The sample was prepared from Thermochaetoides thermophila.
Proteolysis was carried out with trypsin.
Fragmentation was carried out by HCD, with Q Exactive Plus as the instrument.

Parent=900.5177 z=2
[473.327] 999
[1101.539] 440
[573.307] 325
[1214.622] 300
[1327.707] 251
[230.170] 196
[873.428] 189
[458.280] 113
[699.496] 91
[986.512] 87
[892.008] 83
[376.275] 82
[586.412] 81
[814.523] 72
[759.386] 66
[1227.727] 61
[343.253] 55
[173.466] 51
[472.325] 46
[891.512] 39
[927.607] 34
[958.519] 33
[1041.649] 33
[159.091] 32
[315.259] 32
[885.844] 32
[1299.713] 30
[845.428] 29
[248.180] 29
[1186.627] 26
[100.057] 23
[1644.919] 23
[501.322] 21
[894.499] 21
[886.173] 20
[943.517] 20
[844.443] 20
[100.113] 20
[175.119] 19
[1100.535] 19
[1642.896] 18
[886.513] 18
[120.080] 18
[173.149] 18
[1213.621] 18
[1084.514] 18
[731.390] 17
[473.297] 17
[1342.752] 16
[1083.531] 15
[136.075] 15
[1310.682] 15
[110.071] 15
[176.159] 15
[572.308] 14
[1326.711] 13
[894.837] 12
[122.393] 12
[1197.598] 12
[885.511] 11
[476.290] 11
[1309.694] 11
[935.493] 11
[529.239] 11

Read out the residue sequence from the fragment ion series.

For the precursor at m/z 900.5177 in charge state 2+, the neutral mass is 1799.021 Da.

We read the y series from the C-terminus, starting from water plus a proton (19.018):
y1 376.275: +357.257 = K(+229.16)
y2 473.327: +97.052 = P
y3 586.412: +113.085 = L/I
y4 699.496: +113.084 = L/I
y5 814.523: +115.027 = D
y6 927.607: +113.084 = L/I
y7 1041.649: +114.042 = N
y8 1227.727: +186.078 = W
y9 1342.752: +115.025 = D
Whole peptide (MH+) minus the last y ion: 457.28 = a gap that may be D + L/I, or E + V, or M + P, after taking off the terminal +229.16 (this step gives no order)

Starting from a proton (1.007), the b series reads from the N-terminus:
b1 343.253: +342.246 = L/I with the terminal +229.16
b2 458.280: +115.027 = a gap consistent with D
b3 573.307: +115.027 = D
b4 759.386: +186.079 = W
b5 873.428: +114.042 = N
b6 986.512: +113.084 = L/I
b7 1101.539: +115.027 = D
b8 1214.622: +113.083 = L/I
b9 1327.707: +113.085 = L/I
The gap from the last b ion to the whole peptide (MH+, less water) is 454.31, which corresponds to a gap that may be K(+229.16) + P (this step gives no order)

Sequence with mass gaps: [+229.1629]-L<115.027>DWNLDLLPK[+229.1629]. Read L as L or I.

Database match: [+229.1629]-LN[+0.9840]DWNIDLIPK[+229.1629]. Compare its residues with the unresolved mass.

N[+0.9840] accounts for the 115.027 gap (calc. 115.027).
The whole peptide comes to 1799.023 Da, against 1799.021 measured.

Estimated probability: 99%
Assigned peaks: y1 (376.275), y2 (473.327), y3 (586.412), y4 (699.496), y5 (814.523), y6 (927.607), y7 (1041.649), y8 (1227.727), y9 (1342.752), b1 (343.253), b2 (458.280), b3 (573.307), b4 (759.386), b5 (873.428), b6 (986.512), b7 (1101.539), b8 (1214.622), b9 (1327.707), b7-H2O (1083.531), b7-NH3 (1084.514), b8-NH3 (1197.598), b9-H2O (1309.694), b9-NH3 (1310.682), a1 (315.259), a4 (731.390), a5 (845.428), a6 (958.519), a8 (1186.627), a9 (1299.713), prec-H2O^2 (891.512), prec-NH3^2 (892.008), int. DWNI (529.239), imm(W) (159.091), tag ion (230.170)